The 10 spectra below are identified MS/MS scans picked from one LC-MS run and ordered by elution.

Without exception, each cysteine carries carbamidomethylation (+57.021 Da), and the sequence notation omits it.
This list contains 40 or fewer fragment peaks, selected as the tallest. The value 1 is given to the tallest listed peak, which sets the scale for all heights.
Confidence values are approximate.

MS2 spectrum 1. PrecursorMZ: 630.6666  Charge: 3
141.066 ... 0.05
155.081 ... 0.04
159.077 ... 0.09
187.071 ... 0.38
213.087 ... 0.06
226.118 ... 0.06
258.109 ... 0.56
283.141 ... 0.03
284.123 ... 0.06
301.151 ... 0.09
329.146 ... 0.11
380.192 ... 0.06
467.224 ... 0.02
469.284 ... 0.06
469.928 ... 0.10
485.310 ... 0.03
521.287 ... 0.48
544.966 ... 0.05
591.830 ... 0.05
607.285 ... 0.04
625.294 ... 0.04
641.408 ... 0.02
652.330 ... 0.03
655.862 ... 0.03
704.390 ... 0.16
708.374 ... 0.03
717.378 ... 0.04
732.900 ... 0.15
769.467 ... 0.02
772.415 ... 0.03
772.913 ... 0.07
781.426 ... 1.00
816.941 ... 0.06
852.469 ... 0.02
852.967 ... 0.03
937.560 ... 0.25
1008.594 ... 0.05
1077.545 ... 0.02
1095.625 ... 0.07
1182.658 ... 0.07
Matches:
1. GEAAPGPQSSAPAQRPQLK | very high, 99%
Ions assigned:
y4: 485.310
y5 +R: 641.408
y6 +Q: 769.467
y8 +PA: 937.560
y8^2: 469.284
y9 +A: 1008.594
y10 +S: 1095.625
y11 +S: 1182.658
y11^2: 591.830
y12^2 +Q: 655.862
y13^2 +P: 704.390
y14^2 +G: 732.900
y15^2 +P: 781.426
y16^2 +A: 816.941
y16^3: 544.966
y17^2 +A: 852.469
b2 +GE: 187.071
b3 +A: 258.109
b4 +A: 329.146
y15-H2O^2: 772.415
y15-NH3^2: 772.913
a2: 159.077
a4: 301.151
internal PG: 155.081
internal PQ: 226.118
internal GPQ: 283.141
internal PGPQ: 380.192
internal PGPQS: 467.224
y17^2 M+1: 852.967

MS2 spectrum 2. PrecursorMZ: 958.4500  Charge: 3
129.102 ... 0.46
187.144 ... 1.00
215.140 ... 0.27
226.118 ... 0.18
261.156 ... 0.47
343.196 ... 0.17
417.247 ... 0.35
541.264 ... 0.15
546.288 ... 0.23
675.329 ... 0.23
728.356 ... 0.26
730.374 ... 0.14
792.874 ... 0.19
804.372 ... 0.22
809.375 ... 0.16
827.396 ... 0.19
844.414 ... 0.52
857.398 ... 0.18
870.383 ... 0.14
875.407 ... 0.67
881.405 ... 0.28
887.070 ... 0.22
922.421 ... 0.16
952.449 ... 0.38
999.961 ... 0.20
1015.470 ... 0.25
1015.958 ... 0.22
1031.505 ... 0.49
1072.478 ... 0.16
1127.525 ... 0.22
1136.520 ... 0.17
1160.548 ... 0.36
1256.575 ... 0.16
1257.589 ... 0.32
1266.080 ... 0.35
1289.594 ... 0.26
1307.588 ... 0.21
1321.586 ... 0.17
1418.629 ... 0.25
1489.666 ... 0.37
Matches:
1. TLQGSDKNPGEEKAEEEGVAEEEGVNK | very high, 99%
Ions assigned:
y2 +NK: 261.156
y4 +GV: 417.247
y5 +E: 546.288
y6 +E: 675.329
y7 +E: 804.372
y8 +A: 875.407
y10 +GV: 1031.505
y11 +E: 1160.548
y12 +E: 1289.594
y13 +E: 1418.629
y14 +A: 1489.666
y15^2 +K: 809.375
y19^2: 1015.470
y20^2 +N: 1072.478
y21^2 +K: 1136.520
y24^2 +GSD: 1266.080
y25^3 +Q: 887.070
b2 +TL: 215.140
b3 +Q: 343.196
b7: 730.374
b8 +N: 844.414
b11 +PGE: 1127.525
b12 +E: 1256.575
b14^2 +KA: 728.356
b15^2 +E: 792.874
b16^2 +E: 857.398
b19^2 +EGV: 999.961
y1-H2O: 129.102
y25-NH3^2: 1321.586
b8-NH3: 827.396
a2: 187.144
prec-H2O^3: 952.449
internal PGEEK: 541.264

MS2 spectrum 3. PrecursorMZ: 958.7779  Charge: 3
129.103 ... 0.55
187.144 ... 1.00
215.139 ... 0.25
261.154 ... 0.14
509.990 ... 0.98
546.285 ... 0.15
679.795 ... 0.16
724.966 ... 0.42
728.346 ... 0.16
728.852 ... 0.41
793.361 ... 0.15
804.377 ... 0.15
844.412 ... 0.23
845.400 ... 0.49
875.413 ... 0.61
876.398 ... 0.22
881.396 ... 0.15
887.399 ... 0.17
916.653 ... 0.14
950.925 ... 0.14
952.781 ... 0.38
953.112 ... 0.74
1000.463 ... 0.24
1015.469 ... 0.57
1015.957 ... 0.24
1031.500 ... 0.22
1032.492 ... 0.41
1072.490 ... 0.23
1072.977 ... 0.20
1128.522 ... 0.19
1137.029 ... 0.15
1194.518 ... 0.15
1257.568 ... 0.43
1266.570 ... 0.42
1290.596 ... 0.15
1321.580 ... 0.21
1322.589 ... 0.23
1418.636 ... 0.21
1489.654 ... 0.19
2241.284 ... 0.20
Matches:
1. TLQGSDKN[Deamidated]PGEEKAEEEGVAEEEGVNK | very high, 99%
Ions assigned:
y2 +NK: 261.154
y5 +EGV: 546.285
y7 +EE: 804.377
y8 +A: 875.413
y10 +GV: 1031.500
y13 +EEE: 1418.636
y14 +A: 1489.654
y19^2: 1015.469
y20^2 +N[Deamidated]: 1072.977
y21^2 +K: 1137.029
y24^2 +GSD: 1266.570
y25^3 +Q: 887.399
b2 +TL: 215.139
b8: 845.400
b11 +PGE: 1128.522
b12 +E: 1257.568
b14^2 +KA: 728.852
b15^2 +E: 793.361
b18^2 +EEG: 950.925
b19^2 +V: 1000.463
y1-H2O: 129.103
y25-H2O^2: 1321.580
a2: 187.144
prec-H2O^3: 952.781
prec-NH3^3: 953.112

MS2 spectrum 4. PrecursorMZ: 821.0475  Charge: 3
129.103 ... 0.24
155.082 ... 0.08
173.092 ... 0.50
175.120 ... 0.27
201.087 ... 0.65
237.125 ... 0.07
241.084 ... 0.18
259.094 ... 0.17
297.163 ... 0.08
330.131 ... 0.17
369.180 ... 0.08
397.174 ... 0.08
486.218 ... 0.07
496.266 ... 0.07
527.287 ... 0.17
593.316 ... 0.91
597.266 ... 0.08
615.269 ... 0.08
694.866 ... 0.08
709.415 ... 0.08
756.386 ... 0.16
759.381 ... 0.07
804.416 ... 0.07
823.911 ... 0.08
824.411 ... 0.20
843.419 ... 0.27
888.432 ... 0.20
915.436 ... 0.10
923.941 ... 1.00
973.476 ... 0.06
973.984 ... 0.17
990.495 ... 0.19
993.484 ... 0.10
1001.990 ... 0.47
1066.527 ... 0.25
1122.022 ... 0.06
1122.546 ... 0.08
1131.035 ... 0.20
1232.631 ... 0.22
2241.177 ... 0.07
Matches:
1. AEEEGVAEEEGVNKFSYPPSHR | very high, 99%
Ions assigned:
y1 +R: 175.120
y4 +PSH: 496.266
y5 +P: 593.316
y5^2: 297.163
y6 +Y: 756.386
y7 +S: 843.419
y8 +F: 990.495
y10 +NK: 1232.631
y12^2 +GV: 694.866
y13^2 +E: 759.381
y14^2 +E: 823.911
y15^2 +E: 888.432
y16^2 +A: 923.941
y17^2 +V: 973.476
y18^2 +G: 1001.990
y19^2 +E: 1066.527
y20^2 +E: 1131.035
b2 +AE: 201.087
b3 +E: 330.131
b6 +EGV: 615.269
y16-NH3^2: 915.436
y18-NH3^2: 993.484
y20-H2O^2: 1122.022
b6-H2O: 597.266
a2: 173.092
internal EE-H2O: 241.084
internal EE: 259.094

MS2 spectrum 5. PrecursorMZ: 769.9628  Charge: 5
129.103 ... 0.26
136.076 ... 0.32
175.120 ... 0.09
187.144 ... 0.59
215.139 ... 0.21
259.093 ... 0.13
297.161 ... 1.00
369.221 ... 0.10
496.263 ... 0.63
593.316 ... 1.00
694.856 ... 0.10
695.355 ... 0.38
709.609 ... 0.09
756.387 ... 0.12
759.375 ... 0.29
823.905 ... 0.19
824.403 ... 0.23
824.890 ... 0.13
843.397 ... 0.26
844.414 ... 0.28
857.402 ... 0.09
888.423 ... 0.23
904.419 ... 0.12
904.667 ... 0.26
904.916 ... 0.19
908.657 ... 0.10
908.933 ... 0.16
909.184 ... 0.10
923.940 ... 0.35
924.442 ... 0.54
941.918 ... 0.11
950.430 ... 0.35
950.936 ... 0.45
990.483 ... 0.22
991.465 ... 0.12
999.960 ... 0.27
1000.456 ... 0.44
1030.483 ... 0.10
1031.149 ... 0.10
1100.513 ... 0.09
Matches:
1. TLQGSDKNPGEEKAEEEGVAEEEGVNKFSYPPSHR via the M+1 peak | high, 85%
2. anything else | very low, 15%
Ions assigned:
y1 +R: 175.120
y4 +PSH: 496.263
y5 +P: 593.316
y5^2: 297.161
y6 +Y: 756.387
y7 +S: 843.397
y8 +F: 990.483
y12^2: 694.856
y13^2 +E: 759.375
y14^2 +E: 823.905
y15^2 +E: 888.423
y16^2 +A: 923.940
b2 +TL: 215.139
b8: 844.414
b16^2: 857.402
b18^2 +EG: 950.430
b19^2 +V: 999.960
b29^3: 1030.483
b9-NH3: 924.442
b18-NH3^2: 941.918
b19-NH3^2: 991.465
a2: 187.144
internal EE: 259.093
immonium Y: 136.076
y12^2 M+1: 695.355
y14^2 M+1: 824.403
b18^2 M+1: 950.936
b19^2 M+1: 1000.456

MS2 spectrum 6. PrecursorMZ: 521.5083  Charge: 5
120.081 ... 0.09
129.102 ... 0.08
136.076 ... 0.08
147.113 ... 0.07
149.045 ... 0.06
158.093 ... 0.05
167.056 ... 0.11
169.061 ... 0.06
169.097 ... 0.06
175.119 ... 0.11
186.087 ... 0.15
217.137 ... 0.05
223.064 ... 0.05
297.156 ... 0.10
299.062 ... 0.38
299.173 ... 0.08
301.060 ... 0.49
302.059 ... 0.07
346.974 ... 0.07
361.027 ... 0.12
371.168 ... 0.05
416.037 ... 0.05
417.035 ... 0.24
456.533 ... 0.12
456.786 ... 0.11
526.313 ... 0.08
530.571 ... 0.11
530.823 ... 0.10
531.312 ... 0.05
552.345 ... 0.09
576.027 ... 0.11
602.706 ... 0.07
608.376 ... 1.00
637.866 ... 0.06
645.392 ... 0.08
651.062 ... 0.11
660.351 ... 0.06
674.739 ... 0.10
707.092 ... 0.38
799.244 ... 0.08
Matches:
1. GQNALPAQPAGLRPPKPPRPASLLR via the M+1 peak | high, 90%
Ions assigned:
y1 +R: 175.119
y15^3: 552.345
y16^3 +A: 576.027
y17^3 +P: 608.376
y18^3 +Q: 651.062
y19^3 +A: 674.739
y20^3 +P: 707.092
b2 +GQ: 186.087
b4 +NA: 371.168
b2-NH3: 169.061
a2: 158.093
internal PA: 169.097
internal PAQ: 297.156
internal NAL: 299.173

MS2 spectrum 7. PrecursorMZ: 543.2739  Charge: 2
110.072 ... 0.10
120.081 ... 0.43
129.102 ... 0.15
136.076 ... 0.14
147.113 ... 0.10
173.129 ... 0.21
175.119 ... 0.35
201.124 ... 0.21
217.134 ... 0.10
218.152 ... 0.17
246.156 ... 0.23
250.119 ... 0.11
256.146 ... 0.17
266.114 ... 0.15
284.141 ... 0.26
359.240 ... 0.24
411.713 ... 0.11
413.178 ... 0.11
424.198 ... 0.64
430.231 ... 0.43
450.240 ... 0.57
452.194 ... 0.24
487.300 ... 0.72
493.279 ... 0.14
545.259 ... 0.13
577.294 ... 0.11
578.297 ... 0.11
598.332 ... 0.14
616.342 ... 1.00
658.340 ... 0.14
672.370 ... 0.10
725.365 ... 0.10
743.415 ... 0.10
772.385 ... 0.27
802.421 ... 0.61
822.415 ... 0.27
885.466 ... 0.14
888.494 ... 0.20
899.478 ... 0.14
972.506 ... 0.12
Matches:
1. Q[Deamidated]GPWEQLAR | very high, 99%
Ions assigned:
y1 +R: 175.119
y2 +A: 246.156
y3 +L: 359.240
y4 +Q: 487.300
y5 +E: 616.342
y6 +W: 802.421
y7 +P: 899.478
y7^2: 450.240
y5-H2O: 598.332
b3-H2O: 266.114
b4-H2O: 452.194
internal PW-CO: 256.146
internal PW: 284.141
internal PWEQLA: 725.365

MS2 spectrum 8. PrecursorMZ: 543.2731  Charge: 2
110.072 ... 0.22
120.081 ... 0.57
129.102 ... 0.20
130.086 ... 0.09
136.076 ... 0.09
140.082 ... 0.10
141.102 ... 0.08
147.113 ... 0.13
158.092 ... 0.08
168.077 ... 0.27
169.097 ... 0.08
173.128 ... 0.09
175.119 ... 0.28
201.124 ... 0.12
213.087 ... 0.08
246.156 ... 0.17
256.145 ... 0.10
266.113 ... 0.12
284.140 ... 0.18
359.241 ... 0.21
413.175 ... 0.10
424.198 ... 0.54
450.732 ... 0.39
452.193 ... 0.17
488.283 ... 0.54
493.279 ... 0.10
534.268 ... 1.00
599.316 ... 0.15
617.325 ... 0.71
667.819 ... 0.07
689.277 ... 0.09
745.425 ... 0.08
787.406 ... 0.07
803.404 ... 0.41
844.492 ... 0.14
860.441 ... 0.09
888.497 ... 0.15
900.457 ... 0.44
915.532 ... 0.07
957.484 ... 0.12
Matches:
1. QGPWEQ[Deamidated]LAR | very high, 99%
Ions assigned:
y1 +R: 175.119
y2 +A: 246.156
y3 +L: 359.241
y4 +Q[Deamidated]: 488.283
y5 +E: 617.325
y6 +W: 803.404
y7 +P: 900.457
y7^2: 450.732
y8 +G: 957.484
y5-H2O: 599.316
b2-H2O: 168.077
b3-NH3: 266.113
b4-NH3: 452.193
a2: 158.092
prec-H2O^2: 534.268
internal PW-CO: 256.145
internal PW: 284.140

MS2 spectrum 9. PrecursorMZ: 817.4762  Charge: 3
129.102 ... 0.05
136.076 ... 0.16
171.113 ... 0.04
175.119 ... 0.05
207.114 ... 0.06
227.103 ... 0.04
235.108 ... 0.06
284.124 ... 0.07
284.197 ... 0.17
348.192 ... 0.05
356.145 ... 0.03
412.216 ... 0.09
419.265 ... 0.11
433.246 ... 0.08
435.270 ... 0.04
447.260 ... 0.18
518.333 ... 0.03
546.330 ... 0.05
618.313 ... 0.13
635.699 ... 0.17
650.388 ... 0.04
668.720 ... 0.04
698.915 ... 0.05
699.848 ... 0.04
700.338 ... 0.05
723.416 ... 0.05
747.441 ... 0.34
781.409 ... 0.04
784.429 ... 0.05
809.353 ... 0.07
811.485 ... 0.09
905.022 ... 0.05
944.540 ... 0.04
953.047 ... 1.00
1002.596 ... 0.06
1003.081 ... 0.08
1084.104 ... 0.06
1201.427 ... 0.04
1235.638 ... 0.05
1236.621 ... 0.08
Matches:
1. VAIYVPGEKPPPPWAPPRLPLR | high, 90%
Ions assigned:
y1 +R: 175.119
y11^2: 650.388
y12^2 +P: 698.915
y13^2 +P: 747.441
y14^2 +K: 811.485
y17^2 +PGE: 953.047
y19^2 +YV: 1084.104
b2 +VA: 171.113
b3 +I: 284.197
b4 +Y: 447.260
b5 +V: 546.330
y17-NH3^2: 944.540
a4: 419.265
a5: 518.333
internal PGE: 284.124
internal AIY: 348.192
internal PGEK: 412.216
immonium Y: 136.076

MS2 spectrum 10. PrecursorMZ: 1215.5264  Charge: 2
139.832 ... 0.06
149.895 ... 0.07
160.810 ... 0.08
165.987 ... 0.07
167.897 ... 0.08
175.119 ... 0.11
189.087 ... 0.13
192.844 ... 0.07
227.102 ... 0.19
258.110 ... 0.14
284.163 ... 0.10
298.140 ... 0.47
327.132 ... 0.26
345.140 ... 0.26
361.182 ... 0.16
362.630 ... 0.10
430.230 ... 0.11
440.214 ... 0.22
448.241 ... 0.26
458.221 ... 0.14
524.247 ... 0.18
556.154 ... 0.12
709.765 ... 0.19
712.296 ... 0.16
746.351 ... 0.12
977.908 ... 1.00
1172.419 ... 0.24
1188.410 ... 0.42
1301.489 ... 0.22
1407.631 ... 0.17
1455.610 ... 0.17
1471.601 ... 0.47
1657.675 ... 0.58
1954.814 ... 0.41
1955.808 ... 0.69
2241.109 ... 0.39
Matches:
1. TSSSLPEAWGLLDDDDGM[Oxidation]YGER | high, 90%
Ions assigned:
y1 +R: 175.119
y3 +GE: 361.182
y4 +Y: 524.247
y10: 1188.410
y11 +L: 1301.489
y13 +GL: 1471.601
y14 +W: 1657.675
y17 +PEA: 1954.814
y17^2: 977.908
b2 +TS: 189.087
b3-H2O: 258.110
b4-H2O: 345.140
b5-H2O: 458.221
internal PE: 227.102
internal PEA: 298.140
y17 M+1: 1955.808

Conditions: Sample from Homo sapiens. The sample was digested using trypsin. Method used for fragmentation: HCD.